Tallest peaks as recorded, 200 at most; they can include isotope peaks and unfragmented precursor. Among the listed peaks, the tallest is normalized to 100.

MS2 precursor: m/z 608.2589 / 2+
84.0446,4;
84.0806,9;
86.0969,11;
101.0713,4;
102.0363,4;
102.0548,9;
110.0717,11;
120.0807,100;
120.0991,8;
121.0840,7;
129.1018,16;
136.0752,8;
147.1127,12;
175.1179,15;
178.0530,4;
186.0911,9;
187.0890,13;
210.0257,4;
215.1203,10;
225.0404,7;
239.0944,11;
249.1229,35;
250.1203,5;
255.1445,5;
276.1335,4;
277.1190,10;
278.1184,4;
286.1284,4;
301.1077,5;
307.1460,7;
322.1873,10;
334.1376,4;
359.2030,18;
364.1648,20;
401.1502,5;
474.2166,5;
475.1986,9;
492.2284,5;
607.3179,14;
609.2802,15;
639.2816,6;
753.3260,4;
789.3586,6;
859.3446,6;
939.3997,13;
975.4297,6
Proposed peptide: FEGENFQGC(+57.02)K
Assignment confidence: high
Monoisotopic mass: 1214.5026 Da
Mass error: +0.5 ppm
Cleavages seen: 8 of 9
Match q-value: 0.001
Protein match: Beta-crystallin A2 (Cryba2, Q9JJV1)
Protein positions: 111-120
Protein's organism: Mus musculus
Measured neutral mass: 1214.503 Da
Annotated peaks:
84.0446,immonium E-H2O
84.0806,immonium K-NH3
101.0713,immonium Q
102.0548,immonium E
120.0807,immonium F
121.0840,immonium F 13C
129.1018,y1-H2O
147.1127,y1
249.1229,a2
276.1335,internal FQ
277.1190,b2
307.1460,y2
334.1376,b3
364.1648,y3
474.2166,y4-H2O
475.1986,y4-NH3
492.2284,y4
639.2816,y5
753.3260,y6
939.3997,y8

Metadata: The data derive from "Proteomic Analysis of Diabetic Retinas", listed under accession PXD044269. organism=Mus musculus. Sample details: strain: C57BL/6J; material: retina; extract: global proteome (no glycan enrichment). Enzyme: trypsin. Fragmentation by HCD; spectra measured on LTQ Orbitrap Velos.